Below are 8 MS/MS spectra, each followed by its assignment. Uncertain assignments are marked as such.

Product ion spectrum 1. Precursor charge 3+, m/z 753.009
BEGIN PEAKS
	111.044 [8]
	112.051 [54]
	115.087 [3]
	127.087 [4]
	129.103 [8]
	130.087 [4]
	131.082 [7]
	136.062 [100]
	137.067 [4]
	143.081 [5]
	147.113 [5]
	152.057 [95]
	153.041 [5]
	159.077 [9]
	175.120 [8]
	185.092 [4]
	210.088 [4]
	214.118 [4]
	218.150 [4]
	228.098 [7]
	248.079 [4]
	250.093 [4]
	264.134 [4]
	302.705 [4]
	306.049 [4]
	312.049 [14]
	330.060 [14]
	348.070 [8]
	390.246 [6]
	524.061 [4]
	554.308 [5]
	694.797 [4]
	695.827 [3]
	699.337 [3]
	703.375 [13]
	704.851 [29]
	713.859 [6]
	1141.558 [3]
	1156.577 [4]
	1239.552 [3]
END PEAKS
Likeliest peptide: ASSTTGSAAAAAAGGGPTS(ph)PSESKR
Match confidence: 0.55
Close rivals: ASSTTGSAAAAAAGGGPT(ph)SPSESKR, 0.05
Positional isomers that this scan does not fully resolve.
Observed mass: 2256.005 Da
Fragment matches under the best match:
- y6+, 703.375
- b2+, 159.077
- y1+, 175.120
- a2+, 131.082
- b3-H2O+, 228.098
- y3+, 390.246
- y12+, 1239.552
- y12-H3PO4+, 1141.558

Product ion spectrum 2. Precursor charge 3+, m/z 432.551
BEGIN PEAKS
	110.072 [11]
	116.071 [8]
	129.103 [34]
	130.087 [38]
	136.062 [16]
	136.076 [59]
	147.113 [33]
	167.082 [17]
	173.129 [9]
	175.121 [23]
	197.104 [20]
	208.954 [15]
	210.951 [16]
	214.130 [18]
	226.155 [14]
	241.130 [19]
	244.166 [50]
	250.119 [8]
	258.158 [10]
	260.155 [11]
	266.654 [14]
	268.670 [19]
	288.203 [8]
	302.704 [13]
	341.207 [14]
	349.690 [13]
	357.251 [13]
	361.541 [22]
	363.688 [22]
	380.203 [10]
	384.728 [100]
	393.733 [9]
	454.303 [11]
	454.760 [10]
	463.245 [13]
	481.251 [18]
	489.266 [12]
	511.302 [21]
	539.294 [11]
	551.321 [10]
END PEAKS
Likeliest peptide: TTRPAS(ph)ISSAPK
Match confidence: 0.70
Close rivals: T(ph)TRPASISSAPK, 0.10; TT(ph)RPASISSAPK, 0.05
Positional isomers that this scan does not fully resolve.
Source protein: ELK domain-containing protein (NCU04826, Q7S6K9)
Location: 147-158
Observed mass: 1294.631 Da
Fragment matches under the best match:
- y2+, 244.166
- y1-NH3+, 130.087
- y1-H2O+, 129.103
- y1+, 147.113
- y2-H2O+, 226.155
- y5+, 489.266

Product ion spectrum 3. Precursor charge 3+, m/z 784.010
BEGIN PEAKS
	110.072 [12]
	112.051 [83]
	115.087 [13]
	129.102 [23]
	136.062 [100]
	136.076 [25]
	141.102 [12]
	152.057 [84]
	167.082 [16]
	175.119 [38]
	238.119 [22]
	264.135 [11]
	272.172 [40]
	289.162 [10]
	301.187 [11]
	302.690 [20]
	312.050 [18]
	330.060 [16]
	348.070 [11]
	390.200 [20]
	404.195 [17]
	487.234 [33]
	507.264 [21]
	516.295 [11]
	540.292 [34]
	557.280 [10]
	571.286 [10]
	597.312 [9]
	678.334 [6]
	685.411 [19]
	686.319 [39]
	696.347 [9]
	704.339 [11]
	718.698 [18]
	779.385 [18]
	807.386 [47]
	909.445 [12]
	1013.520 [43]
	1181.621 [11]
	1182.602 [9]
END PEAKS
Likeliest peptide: S(ph)ASRQTGHPS(ph)PAPSNAQPMIR
Match confidence: 0.60
Close rivals: SAS(ph)RQTGHPS(ph)PAPSNAQPMIR, 0.15; SASRQT(ph)GHPS(ph)PAPSNAQPMIR, 0.10
Positional isomers that this scan does not fully resolve.
Source protein: General negative regulator of transcription subunit 4 (NCU04073, Q7RZE6)
Location: 262-282
Observed mass: 2349.008 Da
Fragment matches under the best match:
- b8-H3PO4+, 807.386
- y9+, 1013.520
- y1+, 175.119
- y9++, 507.264
- b8-H3PO4++, 404.195
- imm. H, 110.072
- y4+, 516.295

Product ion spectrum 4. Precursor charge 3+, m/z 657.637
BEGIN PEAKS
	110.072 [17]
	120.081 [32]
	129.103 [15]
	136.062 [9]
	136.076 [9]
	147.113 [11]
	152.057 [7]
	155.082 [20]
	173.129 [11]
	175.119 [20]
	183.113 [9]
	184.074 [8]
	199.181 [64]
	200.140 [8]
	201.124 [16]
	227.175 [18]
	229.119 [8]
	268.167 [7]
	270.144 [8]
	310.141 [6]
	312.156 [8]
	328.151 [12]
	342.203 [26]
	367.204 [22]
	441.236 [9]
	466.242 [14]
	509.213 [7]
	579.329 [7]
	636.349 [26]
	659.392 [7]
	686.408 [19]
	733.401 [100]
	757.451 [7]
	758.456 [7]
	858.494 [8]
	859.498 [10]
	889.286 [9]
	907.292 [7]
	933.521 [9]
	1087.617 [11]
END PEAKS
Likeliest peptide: S(ph)GHSSASGSSLSLPGLSFGR
Match confidence: 0.20
Close rivals: SGHSS(ph)ASGSSLSLPGLSFGR, 0.20; SGHS(ph)SASGSSLSLPGLSFGR, 0.20; SGHSSAS(ph)GSSLSLPGLSFGR, 0.10
Positional isomers that this scan does not fully resolve.
Observed mass: 1969.889 Da
Fragment matches under the best match:
- y7+, 733.401
- imm. F, 120.081
- y6+, 636.349
- y7++, 367.204
- int(PG), 155.082
- y1+, 175.119
- imm. H, 110.072
- int(SL), 201.124
- y4+, 466.242
- int(SL-CO), 173.129
- y9+, 933.521
- int(SL-H2O), 183.113
- int(LPG), 268.167
- b6-H3PO4+, 509.213
- b10-H2O+, 907.292
- y5+, 579.329

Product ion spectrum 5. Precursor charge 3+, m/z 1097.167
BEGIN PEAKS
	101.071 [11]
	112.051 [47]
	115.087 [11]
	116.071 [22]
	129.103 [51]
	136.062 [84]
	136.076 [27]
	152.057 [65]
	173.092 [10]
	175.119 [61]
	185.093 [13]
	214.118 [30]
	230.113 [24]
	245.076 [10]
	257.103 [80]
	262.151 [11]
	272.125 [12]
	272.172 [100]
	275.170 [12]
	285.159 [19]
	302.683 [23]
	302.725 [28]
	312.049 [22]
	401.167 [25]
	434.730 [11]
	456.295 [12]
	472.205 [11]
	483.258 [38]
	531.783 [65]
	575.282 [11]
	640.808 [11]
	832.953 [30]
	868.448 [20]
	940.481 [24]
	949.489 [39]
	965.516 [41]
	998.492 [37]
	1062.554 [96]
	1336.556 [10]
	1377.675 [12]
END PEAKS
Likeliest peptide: AAAAATQMS(ph)SKPDNSTATQSGGNPPPAEDLAPR
Match confidence: 0.20
Close rivals: AAAAATQMSS(ph)KPDNSTATQSGGNPPPAEDLAPR, 0.15; AAAAAT(ph)QMSSKPDNSTATQSGGNPPPAEDLAPR, 0.15; AAAAATQMSSKPDNS(ph)TATQSGGNPPPAEDLAPR, 0.10
Positional isomers that this scan does not fully resolve.
Observed mass: 3288.479 Da
Fragment matches under the best match:
- y2+, 272.172
- y10+, 1062.554
- y10++, 531.783
- y1+, 175.119
- y9+, 965.516
- y9++, 483.258
- b3+, 214.118
- int(TQ), 230.113
- y8+, 868.448
- b4+, 285.159
- y4+, 456.295
- y14+, 1377.675
- imm. Q, 101.071
- a2+, 115.087
- y8++, 434.730
- int(ED), 245.076
- int(AT), 173.092

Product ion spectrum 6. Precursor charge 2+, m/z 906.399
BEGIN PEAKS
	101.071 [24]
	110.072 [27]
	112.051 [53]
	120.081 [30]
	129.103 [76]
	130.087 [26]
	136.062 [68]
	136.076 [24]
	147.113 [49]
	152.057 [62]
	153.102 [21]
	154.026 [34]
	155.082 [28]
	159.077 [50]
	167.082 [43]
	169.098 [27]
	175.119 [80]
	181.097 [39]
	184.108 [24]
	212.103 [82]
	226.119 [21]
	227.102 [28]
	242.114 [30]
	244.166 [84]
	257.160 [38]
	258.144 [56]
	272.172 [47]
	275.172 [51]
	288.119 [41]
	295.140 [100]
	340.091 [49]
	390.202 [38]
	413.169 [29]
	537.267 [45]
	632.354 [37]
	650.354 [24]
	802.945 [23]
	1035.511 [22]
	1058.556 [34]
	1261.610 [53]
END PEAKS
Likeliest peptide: TGT(ph)PNPEADQALFDQK
Match confidence: 0.98
Close rivals: none
Share of listed intensity explained: 40%
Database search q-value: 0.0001
Source protein: CCHC-type domain-containing protein (NCU00483, Q7RWU4)
Location: 66-81
Observed mass: 1810.783 Da
Fragment matches:
- y1-H2O+, 129.103
- y2-NH3+, 258.144
- y11+, 1261.610
- y2+, 275.172
- b2+, 159.077
- b3+, 340.091
- y1+, 147.113
- y4+, 537.267
- y3+, 390.202
- y2-H2O+, 257.160
- b3-H3PO4+, 242.114
- imm. F, 120.081
- int(PEAD), 413.169
- y1-NH3+, 130.087
- imm. Q, 101.071
- y5+, 650.354
- y9+, 1035.511

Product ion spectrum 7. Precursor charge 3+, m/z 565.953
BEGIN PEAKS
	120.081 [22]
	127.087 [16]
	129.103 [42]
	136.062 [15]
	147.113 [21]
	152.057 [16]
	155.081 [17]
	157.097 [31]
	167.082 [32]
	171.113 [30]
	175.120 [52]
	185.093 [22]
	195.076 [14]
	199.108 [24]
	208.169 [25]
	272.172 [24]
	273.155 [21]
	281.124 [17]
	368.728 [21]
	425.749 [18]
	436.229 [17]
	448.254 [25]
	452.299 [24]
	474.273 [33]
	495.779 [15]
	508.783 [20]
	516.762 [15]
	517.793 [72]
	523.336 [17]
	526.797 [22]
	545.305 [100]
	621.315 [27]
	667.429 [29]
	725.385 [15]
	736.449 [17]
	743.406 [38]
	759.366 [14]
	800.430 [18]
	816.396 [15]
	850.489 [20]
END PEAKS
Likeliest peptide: RLS(ph)LASSTGPTPTTAR
Match confidence: 0.90
Close rivals: none
Share of listed intensity explained: 33%
Source protein: ELK domain-containing protein (NCU04826, Q7S6K9)
Location: 271-286
Observed mass: 1694.837 Da
Fragment matches:
- y5+, 545.305
- y1+, 175.120
- y7+, 743.406
- b5+, 621.315
- y4+, 448.254
- b4-H3PO4+, 452.299
- y5++, 273.155
- y8+, 800.430
- b5-H3PO4+, 523.336
- b2-NH3++, 127.087

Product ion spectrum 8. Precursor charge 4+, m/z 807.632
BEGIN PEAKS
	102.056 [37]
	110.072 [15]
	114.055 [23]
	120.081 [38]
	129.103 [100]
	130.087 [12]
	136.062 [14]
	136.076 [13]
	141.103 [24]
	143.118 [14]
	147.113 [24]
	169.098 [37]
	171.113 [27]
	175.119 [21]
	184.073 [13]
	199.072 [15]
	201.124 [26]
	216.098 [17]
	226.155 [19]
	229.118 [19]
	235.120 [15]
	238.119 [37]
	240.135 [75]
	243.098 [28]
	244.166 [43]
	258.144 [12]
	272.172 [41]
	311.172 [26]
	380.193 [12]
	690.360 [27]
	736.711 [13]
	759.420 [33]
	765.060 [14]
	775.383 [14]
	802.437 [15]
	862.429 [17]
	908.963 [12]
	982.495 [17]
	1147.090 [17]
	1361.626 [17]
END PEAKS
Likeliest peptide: (ac)-AESQS(ph)PAAAPAATTKPHKPDQDAFNENLAK
Match confidence: 0.55
Close rivals: none
Observed mass: 3226.499 Da
Fragment matches:
- y1-H2O+, 129.103
- int(PAA), 240.135
- imm. F, 120.081
- imm. E, 102.056
- b2+, 243.098
- int(PAAA), 311.172
- y2-NH3+, 201.124
- y1+, 147.113
- b1+, 114.055
- y15++, 862.429
- y21++, 1147.090
- y12+, 1361.626
- imm. H, 110.072
- y21+++, 765.060
- y1-NH3+, 130.087

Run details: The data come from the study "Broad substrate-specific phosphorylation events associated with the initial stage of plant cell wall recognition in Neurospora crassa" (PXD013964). Sample organism: Neurospora crassa. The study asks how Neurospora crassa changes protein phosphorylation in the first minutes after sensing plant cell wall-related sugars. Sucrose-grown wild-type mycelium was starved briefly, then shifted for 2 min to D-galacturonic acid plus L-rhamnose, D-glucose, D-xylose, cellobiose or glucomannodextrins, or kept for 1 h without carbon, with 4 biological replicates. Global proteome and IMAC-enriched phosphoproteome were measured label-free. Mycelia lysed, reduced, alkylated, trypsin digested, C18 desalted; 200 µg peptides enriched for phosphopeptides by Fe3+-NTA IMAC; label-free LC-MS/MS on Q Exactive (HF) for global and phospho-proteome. The digestion used trypsin.